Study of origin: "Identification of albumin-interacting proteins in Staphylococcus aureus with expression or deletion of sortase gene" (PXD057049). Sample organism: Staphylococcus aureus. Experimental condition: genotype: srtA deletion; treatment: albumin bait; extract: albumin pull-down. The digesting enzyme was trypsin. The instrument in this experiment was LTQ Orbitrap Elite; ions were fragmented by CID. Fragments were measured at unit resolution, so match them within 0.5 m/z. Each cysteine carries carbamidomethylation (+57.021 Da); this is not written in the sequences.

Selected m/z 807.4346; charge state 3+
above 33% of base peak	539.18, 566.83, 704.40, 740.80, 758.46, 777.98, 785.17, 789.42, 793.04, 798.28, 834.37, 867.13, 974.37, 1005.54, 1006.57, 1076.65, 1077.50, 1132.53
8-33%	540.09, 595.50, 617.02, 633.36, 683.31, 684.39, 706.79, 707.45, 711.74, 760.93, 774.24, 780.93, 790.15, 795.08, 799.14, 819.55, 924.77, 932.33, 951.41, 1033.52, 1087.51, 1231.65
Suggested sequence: VTSSVTKNTDVVIAGEDAGSKLTK
Probability: 0.90
Next best: none
Formula: C102H178N28O39 | Theoretical neutral mass: 2419.2806 Da | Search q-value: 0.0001 | Measured neutral mass: 2419.282 Da
What each peak is:
633.36,y6
704.40,y7
819.55,y8
1005.54,y10
1076.65,y11
595.50,y12 2+
974.37,y19 2+
711.74,y21 3+
740.80,y22 3+
1033.52,b10
1132.53,b11
566.83,b11 2+
1231.65,b12
1087.51,b22 2+
1006.57,y10 isotope
1077.50,y11 isotope